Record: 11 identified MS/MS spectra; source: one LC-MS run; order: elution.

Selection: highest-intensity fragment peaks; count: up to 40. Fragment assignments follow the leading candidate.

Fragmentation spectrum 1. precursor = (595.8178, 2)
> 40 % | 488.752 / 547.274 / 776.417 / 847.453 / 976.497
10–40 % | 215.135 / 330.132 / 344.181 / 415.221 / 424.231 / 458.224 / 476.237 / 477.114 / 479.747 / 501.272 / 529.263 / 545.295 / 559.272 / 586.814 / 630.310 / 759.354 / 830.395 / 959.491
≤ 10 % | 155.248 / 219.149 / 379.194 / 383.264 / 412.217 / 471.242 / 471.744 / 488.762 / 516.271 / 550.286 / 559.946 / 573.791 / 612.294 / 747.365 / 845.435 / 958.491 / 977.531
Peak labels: {"476.24": "y(4)+", "547.27": "y(5)+", "776.42": "y(7)+", "847.45": "y(8)+", "424.23": "y(8)++", "976.50": "y(9)+", "488.75": "y(9)++", "545.30": "y(10)++", "344.18": "b(3)+", "415.22": "b(4)+", "516.27": "b(5)+", "458.22": "y(4)-H2O+", "529.26": "y(5)-H2O+", "958.49": "y(9)-H2O+", "479.75": "y(9)-H2O++", "586.81": "prec-H2O++", "330.13": "AEE internal"}
Candidate: TIEATKAEEAK (prob. 0.99)
Formula: C50H87N13O20 | Intensity explained: 69% | Backbone bonds with an ion: 7 of 10 | Measured neutral mass: 1189.621 Da | Order not fixed by the main ion series: E8-K11

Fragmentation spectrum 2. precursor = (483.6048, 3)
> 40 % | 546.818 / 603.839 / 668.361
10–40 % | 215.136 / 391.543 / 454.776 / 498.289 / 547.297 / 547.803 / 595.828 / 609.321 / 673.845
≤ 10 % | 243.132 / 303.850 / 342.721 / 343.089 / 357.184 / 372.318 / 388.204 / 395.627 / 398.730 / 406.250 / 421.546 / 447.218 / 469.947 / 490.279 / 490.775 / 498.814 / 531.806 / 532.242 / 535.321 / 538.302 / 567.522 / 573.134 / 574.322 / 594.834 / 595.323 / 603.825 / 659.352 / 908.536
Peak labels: {"406.25": "y(7)++", "908.54": "y(8)+", "454.78": "y(8)++", "498.29": "y(9)++", "546.82": "y(10)++", "603.84": "y(11)++", "668.36": "y(12)++", "243.13": "b(2)+", "357.18": "b(3)+", "659.35": "b(12)++", "538.30": "y(10)-NH3++", "594.83": "y(11)-H2O++", "595.32": "y(11)-NH3++", "215.14": "a(2)+"}
Candidate: LENPSPQAPARRL (prob. 0.99)
Formula: C62H105N21O19 | Intensity explained: 64% | Backbone bonds with an ion: 7 of 12 | Measured neutral mass: 1447.793 Da | Order not fixed by the main ion series: Q7-R12

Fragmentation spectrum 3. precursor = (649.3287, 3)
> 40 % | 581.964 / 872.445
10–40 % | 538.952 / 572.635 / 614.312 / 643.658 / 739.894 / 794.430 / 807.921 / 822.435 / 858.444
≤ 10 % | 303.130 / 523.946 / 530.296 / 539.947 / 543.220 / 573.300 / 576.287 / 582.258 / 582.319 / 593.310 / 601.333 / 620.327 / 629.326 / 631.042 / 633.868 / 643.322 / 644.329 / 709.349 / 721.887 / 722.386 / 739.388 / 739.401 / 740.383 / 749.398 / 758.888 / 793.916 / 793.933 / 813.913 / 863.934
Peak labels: {"822.44": "y(15)++", "303.13": "b(4)+", "530.30": "b(6)+", "601.33": "b(7)+", "739.39": "b(15)++", "807.92": "b(16)++", "872.45": "b(17)++", "813.91": "y(15)-NH3++", "863.93": "b(17)-NH3++", "643.32": "prec-H2O+++", "643.66": "prec-NH3+++"}
Candidate: SGSAKVAFSAIRSTNHEPS (prob. 0.90)
Formula: C82H132N26O29 | Intensity explained: 43% | Backbone bonds with an ion: 6 of 18 | Measured neutral mass: 1944.964 Da | Order not fixed by the main ion series: S1-A4, K5-V6, F8-N15, P18-S19

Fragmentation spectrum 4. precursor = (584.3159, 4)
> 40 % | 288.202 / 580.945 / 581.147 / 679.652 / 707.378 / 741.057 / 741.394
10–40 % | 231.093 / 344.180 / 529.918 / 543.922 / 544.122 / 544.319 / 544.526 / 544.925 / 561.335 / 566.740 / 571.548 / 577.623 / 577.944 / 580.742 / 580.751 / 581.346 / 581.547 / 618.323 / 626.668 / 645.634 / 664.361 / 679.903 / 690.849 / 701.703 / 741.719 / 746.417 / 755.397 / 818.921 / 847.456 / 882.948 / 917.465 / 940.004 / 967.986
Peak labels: {"288.20": "y(2)+", "618.32": "y(5)+", "746.42": "y(6)+", "847.46": "y(7)+", "690.85": "y(11)++", "818.92": "y(13)++", "882.95": "y(14)++", "626.67": "y(15)+++", "664.36": "y(16)+++", "707.38": "y(17)+++", "741.06": "y(18)+++", "344.18": "b(3)+", "741.39": "y(18)+++ iso1"}
Candidate: ITELLQQKQNQYTKTNDIR (prob. 0.99)
Formula: C100H168N30O34 | Intensity explained: 41% | Backbone bonds with an ion: 11 of 18 | Measured neutral mass: 2333.234 Da | Order not fixed by the main ion series: Q7-K8, Q9-Y12, T15-D17, I18-R19

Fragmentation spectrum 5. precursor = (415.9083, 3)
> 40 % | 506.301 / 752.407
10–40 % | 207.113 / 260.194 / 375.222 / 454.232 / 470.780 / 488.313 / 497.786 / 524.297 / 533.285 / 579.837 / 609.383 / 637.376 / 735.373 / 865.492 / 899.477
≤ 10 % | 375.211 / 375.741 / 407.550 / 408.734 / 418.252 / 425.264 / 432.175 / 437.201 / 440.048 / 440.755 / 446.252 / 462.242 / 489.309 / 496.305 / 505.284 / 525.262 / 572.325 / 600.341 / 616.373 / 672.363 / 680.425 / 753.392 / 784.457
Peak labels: {"260.19": "y(2)+", "375.22": "y(3)+", "488.31": "y(4)+", "616.37": "y(5)+", "784.46": "y(7)+", "470.78": "y(8)++", "506.30": "y(9)++", "579.84": "y(10)++", "462.24": "b(4)+", "533.29": "b(5)+", "497.79": "y(9)-NH3++", "207.11": "a(2)+", "375.21": "FAR internal", "446.25": "FARA internal", "454.23": "PQLD internal"}
Candidate: SFARAPQLDLK (prob. 0.90)
Formula: C56H92N16O16 | Intensity explained: 45% | Backbone bonds with an ion: 9 of 10 | Measured neutral mass: 1244.703 Da | Order not fixed by the main ion series: L10-K11

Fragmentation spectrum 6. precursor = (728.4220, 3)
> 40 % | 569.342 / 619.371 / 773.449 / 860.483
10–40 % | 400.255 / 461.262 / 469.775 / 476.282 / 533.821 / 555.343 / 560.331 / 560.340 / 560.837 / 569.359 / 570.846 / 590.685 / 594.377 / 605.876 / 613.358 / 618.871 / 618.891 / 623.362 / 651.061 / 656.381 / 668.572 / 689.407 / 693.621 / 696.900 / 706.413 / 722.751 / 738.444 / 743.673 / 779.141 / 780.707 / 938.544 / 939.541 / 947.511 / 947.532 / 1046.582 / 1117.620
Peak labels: {"476.28": "y(4)+", "773.45": "y(7)+", "860.48": "y(8)+", "947.51": "y(9)+", "1046.58": "y(10)+", "1117.62": "y(11)+", "623.36": "y(12)++", "594.38": "b(6)+", "938.54": "b(10)+", "469.78": "b(10)++", "533.82": "b(11)++", "569.34": "b(12)++", "618.87": "b(13)++", "461.26": "b(10)-NH3++", "560.33": "b(12)-H2O++", "696.90": "b(15)-H2O++", "722.75": "prec-NH3+++", "400.26": "VTKA internal"}
Candidate: GRAPVISGVTKAVSSPTVSRLT (prob. 0.90)
Formula: C94H167N29O30 | Intensity explained: 55% | Backbone bonds with an ion: 8 of 21 | Measured neutral mass: 2182.244 Da | Order not fixed by the main ion series: G1-I6, S7-T10, P16-V18, S19-T22

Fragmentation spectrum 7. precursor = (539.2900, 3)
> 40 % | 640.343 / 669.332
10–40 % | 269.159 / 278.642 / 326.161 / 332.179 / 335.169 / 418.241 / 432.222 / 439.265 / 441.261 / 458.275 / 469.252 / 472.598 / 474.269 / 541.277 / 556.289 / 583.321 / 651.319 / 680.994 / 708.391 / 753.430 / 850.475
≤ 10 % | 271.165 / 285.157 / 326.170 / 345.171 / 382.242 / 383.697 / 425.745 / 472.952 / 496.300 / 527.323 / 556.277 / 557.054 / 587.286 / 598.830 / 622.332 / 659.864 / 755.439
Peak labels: {"269.16": "y(2)+", "382.24": "y(3)+", "439.27": "y(4)+", "583.32": "y(6)+", "640.34": "y(7)+", "753.43": "y(8)+", "850.48": "y(9)+", "425.75": "y(9)++", "474.27": "y(10)++", "659.86": "y(13)++", "708.39": "y(14)++", "472.60": "y(14)+++", "541.28": "b(5)+", "669.33": "b(6)+", "335.17": "b(6)++", "383.70": "b(7)++", "432.22": "b(8)++", "622.33": "y(7)-H2O+", "651.32": "b(6)-H2O+", "326.16": "b(6)-H2O++", "469.25": "PSRQ internal"}
Candidate: [Acetyl]-ASPSRQPPLGGSGLLH (prob. 0.99)
Formula: C70H114N22O22 | Intensity explained: 72% | Backbone bonds with an ion: 11 of 15 | Measured neutral mass: 1614.848 Da | Order not fixed by the main ion series: A1-S2, S4-R5, G11-S12, L15-H16

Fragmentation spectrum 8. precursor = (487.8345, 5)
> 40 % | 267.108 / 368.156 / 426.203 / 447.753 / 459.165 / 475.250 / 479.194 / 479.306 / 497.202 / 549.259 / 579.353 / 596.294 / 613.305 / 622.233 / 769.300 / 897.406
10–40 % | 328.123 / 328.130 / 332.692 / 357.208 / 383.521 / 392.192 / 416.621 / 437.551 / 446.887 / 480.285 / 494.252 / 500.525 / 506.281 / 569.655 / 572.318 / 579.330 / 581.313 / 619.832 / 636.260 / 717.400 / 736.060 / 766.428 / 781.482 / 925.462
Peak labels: {"328.12": "y(3)+", "459.17": "y(4)+", "622.23": "y(5)+", "769.30": "y(6)+", "897.41": "y(7)+", "549.26": "y(9)++", "613.31": "y(15)+++", "267.11": "b(2)+", "368.16": "b(3)+", "497.20": "b(4)+", "426.20": "b(7)++", "596.29": "b(10)++", "446.89": "b(11)+++", "479.19": "b(4)-H2O+", "479.31": "PRPK internal"}
Candidate: HETETPRPKDFLSKFYMGHD (prob. 0.99)
Formula: C109H159N29O33S | Intensity explained: 51% | Backbone bonds with an ion: 12 of 19 | Measured neutral mass: 2434.136 Da | Order not fixed by the main ion series: H1-E2, P6-R7, P8-D10, L12-S13, G18-D20

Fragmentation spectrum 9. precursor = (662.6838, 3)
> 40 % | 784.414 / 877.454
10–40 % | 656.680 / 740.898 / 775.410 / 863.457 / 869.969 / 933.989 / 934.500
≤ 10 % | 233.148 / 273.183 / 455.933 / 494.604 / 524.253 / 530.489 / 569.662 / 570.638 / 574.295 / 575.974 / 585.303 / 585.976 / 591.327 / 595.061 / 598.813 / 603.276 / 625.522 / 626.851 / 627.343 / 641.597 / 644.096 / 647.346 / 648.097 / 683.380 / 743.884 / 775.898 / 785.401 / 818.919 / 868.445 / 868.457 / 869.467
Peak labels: {"233.15": "y(2)+", "591.33": "b(11)++", "626.85": "b(12)++", "683.38": "b(13)++", "740.90": "b(14)++", "784.41": "b(15)++", "877.45": "b(16)++", "933.99": "b(17)++", "603.28": "y(5)-H2O+", "775.41": "b(15)-H2O++", "775.90": "b(15)-NH3++", "868.45": "b(16)-H2O++", "656.68": "prec-H2O+++"}
Candidate: DLQRVRGDLGAALDSWIT (prob. 0.90)
Formula: C86H140N26O28 | Intensity explained: 63% | Backbone bonds with an ion: 7 of 17 | Measured neutral mass: 1985.030 Da | Order not fixed by the main ion series: D1-A11

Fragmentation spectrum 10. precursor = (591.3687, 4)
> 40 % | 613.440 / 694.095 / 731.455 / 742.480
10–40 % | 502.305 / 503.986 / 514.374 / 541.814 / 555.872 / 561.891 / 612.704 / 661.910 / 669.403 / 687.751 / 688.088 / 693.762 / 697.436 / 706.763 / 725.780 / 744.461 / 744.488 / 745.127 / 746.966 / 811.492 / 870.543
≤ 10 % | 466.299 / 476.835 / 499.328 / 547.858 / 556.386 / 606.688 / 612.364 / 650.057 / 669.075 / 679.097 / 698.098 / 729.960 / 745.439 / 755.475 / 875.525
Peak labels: {"514.37": "y(4)+", "613.44": "y(5)+", "742.48": "y(6)+", "870.54": "y(7)+", "541.81": "y(9)++", "693.76": "y(18)+++", "731.46": "y(19)+++", "561.89": "b(10)++", "746.97": "b(14)++", "875.53": "b(16)++", "669.08": "b(18)+++", "706.76": "b(19)+++", "744.46": "b(20)+++", "466.30": "b(5)-H2O+", "669.40": "b(18)+++ iso1", "694.10": "y(18)+++ iso1"}
Candidate: GLLSILRKLKSAPDQEVRILL (prob. 0.99)
Formula: C107H192N30O29 | Intensity explained: 59% | Backbone bonds with an ion: 11 of 20 | Measured neutral mass: 2361.446 Da | Order not fixed by the main ion series: G1-L2, S4-K10, S11-A12, P13-D14

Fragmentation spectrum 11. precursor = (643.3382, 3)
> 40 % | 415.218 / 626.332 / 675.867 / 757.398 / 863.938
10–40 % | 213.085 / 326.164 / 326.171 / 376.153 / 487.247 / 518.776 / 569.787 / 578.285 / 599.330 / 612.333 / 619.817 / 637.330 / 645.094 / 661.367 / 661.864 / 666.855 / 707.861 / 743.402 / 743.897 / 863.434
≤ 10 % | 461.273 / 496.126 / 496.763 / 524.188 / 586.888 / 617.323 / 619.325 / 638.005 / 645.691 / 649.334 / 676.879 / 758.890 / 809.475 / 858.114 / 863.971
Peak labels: {"415.22": "y(4)+", "578.29": "y(5)+", "599.33": "b(5)+", "569.79": "b(10)++", "626.33": "b(11)++", "675.87": "b(12)++", "757.40": "b(13)++", "863.43": "b(15)++", "487.25": "b(9)-H2O++", "617.32": "b(11)-H2O++", "666.86": "b(12)-H2O++", "637.33": "prec-H2O+++", "213.09": "PD internal", "326.17": "PDL internal", "376.15": "YPD internal", "863.94": "b(15)++ iso1"}
Candidate: HGKYITFSGFLVYPDLA (prob. 0.90)
Formula: C94H134N20O24 | Intensity explained: 69% | Backbone bonds with an ion: 6 of 16 | Measured neutral mass: 1926.993 Da | Order not fixed by the main ion series: H1-I5, T6-F10, P14-D15, L16-A17

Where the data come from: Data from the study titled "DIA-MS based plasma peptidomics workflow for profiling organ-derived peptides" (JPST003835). Organism(s): Mus musculus. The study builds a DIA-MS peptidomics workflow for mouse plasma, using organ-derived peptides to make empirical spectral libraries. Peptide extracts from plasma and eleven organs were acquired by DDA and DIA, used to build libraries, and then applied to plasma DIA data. Measurement was carried out with no protease digestion. Instrument of acquisition: timsTOF HT.